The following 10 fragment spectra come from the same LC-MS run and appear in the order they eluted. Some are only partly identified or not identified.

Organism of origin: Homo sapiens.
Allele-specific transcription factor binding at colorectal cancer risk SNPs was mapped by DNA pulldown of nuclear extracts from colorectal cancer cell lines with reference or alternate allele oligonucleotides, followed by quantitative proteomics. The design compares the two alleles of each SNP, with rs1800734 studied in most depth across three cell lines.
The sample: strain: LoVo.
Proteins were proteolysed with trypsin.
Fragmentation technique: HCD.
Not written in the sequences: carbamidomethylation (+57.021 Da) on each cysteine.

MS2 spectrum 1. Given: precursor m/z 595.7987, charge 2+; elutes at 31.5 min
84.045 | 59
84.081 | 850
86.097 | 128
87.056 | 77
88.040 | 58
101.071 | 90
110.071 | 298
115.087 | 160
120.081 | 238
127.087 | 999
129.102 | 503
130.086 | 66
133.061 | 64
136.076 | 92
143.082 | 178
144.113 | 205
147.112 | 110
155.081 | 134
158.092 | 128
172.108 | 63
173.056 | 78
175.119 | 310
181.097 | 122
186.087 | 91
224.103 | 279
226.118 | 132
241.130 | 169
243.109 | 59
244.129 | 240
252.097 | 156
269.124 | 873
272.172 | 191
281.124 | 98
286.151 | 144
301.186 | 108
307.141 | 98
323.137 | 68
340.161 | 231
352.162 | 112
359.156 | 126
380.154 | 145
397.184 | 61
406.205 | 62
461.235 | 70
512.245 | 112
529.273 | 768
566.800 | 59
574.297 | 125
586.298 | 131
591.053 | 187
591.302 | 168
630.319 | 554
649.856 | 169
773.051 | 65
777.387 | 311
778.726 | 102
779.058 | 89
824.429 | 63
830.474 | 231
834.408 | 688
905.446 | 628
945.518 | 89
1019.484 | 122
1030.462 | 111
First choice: [+43.0058]-KNAGFTPQER, secure
Assignments:
175.119,y_1
529.273,y_4
630.319,y_5
777.387,y_6
834.408,y_7
905.446,y_8
1019.484,y_9
172.108,b_1
286.151,b_2
158.092,y_1-17
512.245,y_4-17
269.124,b_2-17
340.161,b_3-17
397.184,b_4-17
144.113,a_1
186.087,internal-NA
226.118,internal-PQ
243.109,internal-NAG
84.045,Imm-E-18
84.081,Imm-K-17
87.056,Imm-N
101.071,Imm-Q
120.081,Imm-F

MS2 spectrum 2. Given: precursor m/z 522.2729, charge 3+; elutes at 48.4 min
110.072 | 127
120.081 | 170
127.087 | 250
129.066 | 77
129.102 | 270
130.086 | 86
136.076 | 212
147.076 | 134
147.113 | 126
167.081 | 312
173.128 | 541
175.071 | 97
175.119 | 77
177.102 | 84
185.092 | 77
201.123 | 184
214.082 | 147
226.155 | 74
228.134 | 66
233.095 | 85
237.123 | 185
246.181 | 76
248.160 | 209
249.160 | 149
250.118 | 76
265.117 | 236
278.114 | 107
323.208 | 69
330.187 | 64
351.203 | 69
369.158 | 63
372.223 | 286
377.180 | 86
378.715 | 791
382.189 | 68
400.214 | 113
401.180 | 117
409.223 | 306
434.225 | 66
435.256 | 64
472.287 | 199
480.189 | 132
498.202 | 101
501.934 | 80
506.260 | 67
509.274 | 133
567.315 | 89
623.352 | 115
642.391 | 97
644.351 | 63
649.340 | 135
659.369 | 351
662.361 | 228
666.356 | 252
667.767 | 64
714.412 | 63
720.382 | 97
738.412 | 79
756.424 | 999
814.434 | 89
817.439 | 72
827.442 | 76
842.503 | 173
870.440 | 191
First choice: [+43.0058]-EMKTYIPPKGETK, secure
Assignments:
147.113,y_1
248.160,y_2
434.225,y_4
659.369,y_6
330.187,y_6^2
756.424,y_7
378.715,y_7^2
435.256,y_8^2
567.315,y_10^2
129.102,y_1-18
130.086,y_1-17
738.412,y_7-18
323.208,internal-PPK
509.274,internal-PPKGE
136.076,Imm-Y

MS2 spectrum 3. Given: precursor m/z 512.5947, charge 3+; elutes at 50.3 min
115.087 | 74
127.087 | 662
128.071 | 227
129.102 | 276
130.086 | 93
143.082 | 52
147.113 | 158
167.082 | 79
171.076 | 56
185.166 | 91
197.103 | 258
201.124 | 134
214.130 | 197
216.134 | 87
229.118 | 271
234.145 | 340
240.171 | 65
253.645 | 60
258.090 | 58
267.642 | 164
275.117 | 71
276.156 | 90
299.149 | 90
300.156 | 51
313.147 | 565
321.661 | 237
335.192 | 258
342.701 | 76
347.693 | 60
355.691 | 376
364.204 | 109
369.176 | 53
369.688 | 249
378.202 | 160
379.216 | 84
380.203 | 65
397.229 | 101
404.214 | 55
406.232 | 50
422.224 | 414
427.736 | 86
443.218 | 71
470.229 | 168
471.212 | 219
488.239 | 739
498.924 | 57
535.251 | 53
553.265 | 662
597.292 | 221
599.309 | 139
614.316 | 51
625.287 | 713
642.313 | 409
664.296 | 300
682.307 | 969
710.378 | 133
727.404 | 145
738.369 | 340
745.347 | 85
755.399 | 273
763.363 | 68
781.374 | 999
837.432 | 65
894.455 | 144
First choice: GRPCK[+43.0058]IVEMSTSK, favoured; else [+43.0058]-GRPCKIVEMSTSK, outside chance
Same sequence; the site is what is uncertain.
Assignments for the leading candidate:
147.113,y_1
234.145,y_2
335.192,y_3
422.224,y_4
553.265,y_5
682.307,y_6
781.374,y_7
894.455,y_8
214.130,b_2
471.212,b_4
642.313,b_5
321.661,b_5^2
755.399,b_6
378.202,b_6^2
427.736,b_7^2
129.102,y_1-18
130.086,y_1-17
216.134,y_2-18
404.214,y_4-18
535.251,y_5-18
664.296,y_6-18
763.363,y_7-18
197.103,b_2-17
625.287,b_5-17
313.147,b_5-17^2
738.369,b_6-17
369.688,b_6-17^2
837.432,b_7-17
443.218,a_4
614.316,a_5
727.404,a_6
201.124,internal-VE-28
229.118,internal-VE
258.090,internal-PC

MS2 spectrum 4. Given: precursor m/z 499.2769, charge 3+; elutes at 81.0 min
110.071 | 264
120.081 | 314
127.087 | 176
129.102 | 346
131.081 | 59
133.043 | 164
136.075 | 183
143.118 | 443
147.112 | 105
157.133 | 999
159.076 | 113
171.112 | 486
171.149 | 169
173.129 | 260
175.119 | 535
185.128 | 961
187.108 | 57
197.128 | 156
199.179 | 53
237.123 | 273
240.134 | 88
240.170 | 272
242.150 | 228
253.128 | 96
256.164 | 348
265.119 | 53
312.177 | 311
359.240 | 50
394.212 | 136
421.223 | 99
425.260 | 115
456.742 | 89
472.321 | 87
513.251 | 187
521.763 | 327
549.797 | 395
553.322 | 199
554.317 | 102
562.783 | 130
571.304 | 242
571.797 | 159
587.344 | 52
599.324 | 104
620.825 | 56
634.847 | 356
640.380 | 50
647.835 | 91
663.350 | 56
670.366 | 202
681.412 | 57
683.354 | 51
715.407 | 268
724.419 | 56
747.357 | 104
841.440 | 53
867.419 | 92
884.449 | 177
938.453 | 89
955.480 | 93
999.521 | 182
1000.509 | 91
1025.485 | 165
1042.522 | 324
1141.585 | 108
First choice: [+43.0058]-LAAVVSACKQLHR, favoured; else LAAVVSACK[+43.0058]QLHR, outside chance
Same sequence; the site is what is uncertain.
Assignments for the leading candidate:
175.119,y_1
312.177,y_2
425.260,y_3
553.322,y_4
681.412,y_5
841.440,y_6
421.223,y_6^2
456.742,y_7^2
999.521,y_8
549.797,y_9^2
599.324,y_10^2
634.847,y_11^2
670.366,y_12^2
129.102,a_1
242.150,internal-AAV
110.071,Imm-H
133.043,Imm-C(cam)

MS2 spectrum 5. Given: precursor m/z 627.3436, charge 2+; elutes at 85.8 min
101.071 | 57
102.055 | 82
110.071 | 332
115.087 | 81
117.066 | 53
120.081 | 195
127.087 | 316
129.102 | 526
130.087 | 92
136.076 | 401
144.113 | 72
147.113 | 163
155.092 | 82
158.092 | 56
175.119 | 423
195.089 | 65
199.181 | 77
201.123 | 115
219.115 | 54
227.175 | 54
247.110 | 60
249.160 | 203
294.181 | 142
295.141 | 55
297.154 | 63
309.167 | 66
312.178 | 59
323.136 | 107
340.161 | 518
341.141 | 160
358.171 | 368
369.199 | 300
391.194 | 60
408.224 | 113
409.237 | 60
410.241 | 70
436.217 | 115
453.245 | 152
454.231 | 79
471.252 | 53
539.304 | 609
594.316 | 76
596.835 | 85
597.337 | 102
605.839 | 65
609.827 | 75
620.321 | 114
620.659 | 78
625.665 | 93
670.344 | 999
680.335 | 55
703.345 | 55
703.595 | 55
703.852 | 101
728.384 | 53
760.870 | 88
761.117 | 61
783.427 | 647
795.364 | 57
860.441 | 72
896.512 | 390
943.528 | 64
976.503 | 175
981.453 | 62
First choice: [+43.0058]-EGKLIMGIGHR, secure
Assignments:
175.119,y_1
312.178,y_2
369.199,y_3
539.304,y_5
670.344,y_6
783.427,y_7
896.512,y_8
358.171,b_3
471.252,b_4
158.092,y_1-17
340.161,b_3-18
341.141,b_3-17
453.245,b_4-18
454.231,b_4-17
195.089,internal-GH
199.181,internal-LI-28
227.175,internal-LI
102.055,Imm-E
110.071,Imm-H

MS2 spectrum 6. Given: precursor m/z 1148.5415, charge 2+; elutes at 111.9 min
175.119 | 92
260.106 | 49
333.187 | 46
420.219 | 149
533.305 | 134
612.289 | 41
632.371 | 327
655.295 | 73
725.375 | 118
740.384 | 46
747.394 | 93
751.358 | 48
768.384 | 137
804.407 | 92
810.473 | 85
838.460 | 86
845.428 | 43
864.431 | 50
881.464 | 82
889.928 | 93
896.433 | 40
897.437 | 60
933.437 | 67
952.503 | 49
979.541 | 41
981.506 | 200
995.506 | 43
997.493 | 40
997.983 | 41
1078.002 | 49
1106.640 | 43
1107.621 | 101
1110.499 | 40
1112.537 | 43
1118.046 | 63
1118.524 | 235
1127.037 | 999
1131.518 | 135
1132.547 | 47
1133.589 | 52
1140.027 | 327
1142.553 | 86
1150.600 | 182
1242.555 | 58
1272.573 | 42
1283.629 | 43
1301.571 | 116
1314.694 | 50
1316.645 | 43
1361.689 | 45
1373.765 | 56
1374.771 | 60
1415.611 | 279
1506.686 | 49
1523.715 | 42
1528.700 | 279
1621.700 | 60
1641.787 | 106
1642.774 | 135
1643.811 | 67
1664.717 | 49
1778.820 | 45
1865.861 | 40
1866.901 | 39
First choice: [+43.0058]-VCKSHLLNCCPHDVLSGTR, secure
Assignments:
175.119,y_1
333.187,y_3
420.219,y_4
533.305,y_5
632.371,y_6
747.394,y_7
981.506,y_9
1301.571,y_11
1415.611,y_12
1528.700,y_13
1641.787,y_14
1778.820,y_15
889.928,y_15^2
1865.861,y_16
933.437,y_16^2
997.493,y_17^2
655.295,b_5
768.384,b_6
881.464,b_7
995.506,b_8
1664.717,b_13
751.358,b_6-17
864.431,b_7-17
740.384,a_6
1140.027,p-17^2

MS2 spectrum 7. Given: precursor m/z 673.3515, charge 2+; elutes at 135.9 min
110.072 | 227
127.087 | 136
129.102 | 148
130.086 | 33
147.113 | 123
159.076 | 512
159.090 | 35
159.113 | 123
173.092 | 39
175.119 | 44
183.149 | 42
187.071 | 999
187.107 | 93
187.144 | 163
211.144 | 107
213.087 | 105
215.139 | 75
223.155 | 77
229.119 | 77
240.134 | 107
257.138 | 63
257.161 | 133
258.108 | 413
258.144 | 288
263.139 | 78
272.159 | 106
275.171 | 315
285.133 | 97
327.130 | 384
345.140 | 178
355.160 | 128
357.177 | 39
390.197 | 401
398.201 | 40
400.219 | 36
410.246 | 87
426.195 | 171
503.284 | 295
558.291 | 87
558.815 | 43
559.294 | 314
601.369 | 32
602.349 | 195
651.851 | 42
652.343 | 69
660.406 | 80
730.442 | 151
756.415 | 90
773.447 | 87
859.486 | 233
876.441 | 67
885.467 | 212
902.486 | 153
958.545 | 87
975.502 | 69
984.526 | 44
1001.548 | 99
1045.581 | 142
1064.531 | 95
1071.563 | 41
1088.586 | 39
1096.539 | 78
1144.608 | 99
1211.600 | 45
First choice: DAASVEK[+43.0058]VLDQK, secure
Assignments:
147.113,y_1
275.171,y_2
390.197,y_3
503.284,y_4
602.349,y_5
773.447,y_6
902.486,y_7
1001.548,y_8
1088.586,y_9
187.071,b_2
258.108,b_3
345.140,b_4
129.102,y_1-18
130.086,y_1-17
257.161,y_2-18
258.144,y_2-17
756.415,y_6-17
885.467,y_7-17
984.526,y_8-17
1071.563,y_9-17
327.130,b_4-18
426.195,b_5-18
159.076,a_2
159.113,internal-SV-28
187.107,internal-SV
229.119,internal-VE
357.177,internal-LDQ
400.219,internal-VEK[+43.0058]

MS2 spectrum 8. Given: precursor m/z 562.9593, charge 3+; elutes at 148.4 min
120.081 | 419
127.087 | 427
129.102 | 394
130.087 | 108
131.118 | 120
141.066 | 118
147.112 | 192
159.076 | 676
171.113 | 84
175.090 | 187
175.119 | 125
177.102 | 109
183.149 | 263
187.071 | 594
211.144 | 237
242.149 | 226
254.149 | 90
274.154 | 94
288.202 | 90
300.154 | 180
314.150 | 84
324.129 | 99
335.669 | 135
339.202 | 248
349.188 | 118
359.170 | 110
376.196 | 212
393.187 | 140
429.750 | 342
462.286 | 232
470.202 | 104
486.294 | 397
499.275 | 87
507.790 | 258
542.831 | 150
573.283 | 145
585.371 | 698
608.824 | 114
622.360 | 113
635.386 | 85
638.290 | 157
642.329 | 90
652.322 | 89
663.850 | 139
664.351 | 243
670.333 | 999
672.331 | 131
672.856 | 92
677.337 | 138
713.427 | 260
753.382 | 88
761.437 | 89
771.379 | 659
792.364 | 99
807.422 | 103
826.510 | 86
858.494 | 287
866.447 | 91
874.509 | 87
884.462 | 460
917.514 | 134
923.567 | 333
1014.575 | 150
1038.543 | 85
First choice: [+43.0058]-DALQGFKITPSHAMK, secure
Assignments:
147.112,y_1
349.188,y_3
573.283,y_5
670.333,y_6
335.669,y_6^2
771.379,y_7
884.462,y_8
608.824,y_11^2
672.856,y_12^2
129.102,y_1-18
130.087,y_1-17
652.322,y_6-18
866.447,y_8-18
663.850,y_12-18^2
393.187,internal-PSHA
120.081,Imm-F

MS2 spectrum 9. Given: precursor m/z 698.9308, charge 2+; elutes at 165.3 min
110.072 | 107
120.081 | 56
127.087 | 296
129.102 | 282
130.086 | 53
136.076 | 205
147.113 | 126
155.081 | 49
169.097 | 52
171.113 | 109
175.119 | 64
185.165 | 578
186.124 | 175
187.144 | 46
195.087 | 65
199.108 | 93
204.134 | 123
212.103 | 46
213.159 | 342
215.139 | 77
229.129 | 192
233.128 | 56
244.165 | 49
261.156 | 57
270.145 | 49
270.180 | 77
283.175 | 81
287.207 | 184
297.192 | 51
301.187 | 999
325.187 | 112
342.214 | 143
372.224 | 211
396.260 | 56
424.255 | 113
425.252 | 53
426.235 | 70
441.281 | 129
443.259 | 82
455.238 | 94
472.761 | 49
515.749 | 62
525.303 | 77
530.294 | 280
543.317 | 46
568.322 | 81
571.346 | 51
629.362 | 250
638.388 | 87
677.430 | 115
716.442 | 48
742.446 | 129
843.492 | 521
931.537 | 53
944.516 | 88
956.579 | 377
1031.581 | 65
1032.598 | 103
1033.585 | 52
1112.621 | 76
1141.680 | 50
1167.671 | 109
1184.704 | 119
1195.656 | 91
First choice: [+43.0058]-VLGKITLVSAAPGK, probable; else VLGK[+43.0058]ITLVSAAPGK, outside chance
Same sequence; the site is what is uncertain.
Assignments for the leading candidate:
147.113,y_1
204.134,y_2
301.187,y_3
372.224,y_4
443.259,y_5
530.294,y_6
629.362,y_7
742.446,y_8
843.492,y_9
956.579,y_10
1141.680,y_12
571.346,y_12^2
441.281,b_4
129.102,y_1-18
130.086,y_1-17
186.124,y_2-18
283.175,y_3-18
426.235,y_5-17
424.255,b_4-17
638.388,b_6-17
127.087,internal-PG-28
155.081,internal-PG
169.097,internal-AP
171.113,internal-LG
185.165,internal-LV-28
187.144,internal-IT-28
213.159,internal-LV
215.139,internal-IT

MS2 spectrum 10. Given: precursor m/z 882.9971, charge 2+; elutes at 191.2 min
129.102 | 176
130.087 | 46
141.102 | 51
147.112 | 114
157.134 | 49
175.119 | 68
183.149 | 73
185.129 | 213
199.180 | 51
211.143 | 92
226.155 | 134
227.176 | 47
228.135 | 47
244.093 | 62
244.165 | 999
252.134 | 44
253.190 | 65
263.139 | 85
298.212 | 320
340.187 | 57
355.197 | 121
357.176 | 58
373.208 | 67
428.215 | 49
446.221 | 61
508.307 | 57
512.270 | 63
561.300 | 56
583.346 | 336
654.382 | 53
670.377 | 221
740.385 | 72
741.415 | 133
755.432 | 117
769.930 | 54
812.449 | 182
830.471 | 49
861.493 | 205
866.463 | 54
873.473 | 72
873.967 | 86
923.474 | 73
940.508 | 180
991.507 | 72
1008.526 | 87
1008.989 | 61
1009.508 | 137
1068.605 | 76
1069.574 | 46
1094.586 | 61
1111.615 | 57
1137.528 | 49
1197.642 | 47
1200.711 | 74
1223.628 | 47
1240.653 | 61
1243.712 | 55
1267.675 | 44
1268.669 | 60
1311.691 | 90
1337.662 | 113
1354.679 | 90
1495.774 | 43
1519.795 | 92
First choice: LALLNEK[+43.0058]QAASPLEPK, probable
Assignments:
147.112,y_1
244.165,y_2
373.208,y_3
583.346,y_5
670.377,y_6
741.415,y_7
812.449,y_8
940.508,y_9
1111.615,y_10
1240.653,y_11
185.129,b_2
298.212,b_3
654.382,b_6
129.102,y_1-18
130.087,y_1-17
226.155,y_2-18
355.197,y_3-18
1094.586,y_10-17
1223.628,y_11-17
1337.662,y_12-17
508.307,b_5-17
157.134,a_2
183.149,internal-PL-28
199.180,internal-LL-28
211.143,internal-PL
227.176,internal-LL
228.135,internal-LN
244.093,internal-NE
340.187,internal-PLE
357.176,internal-LNE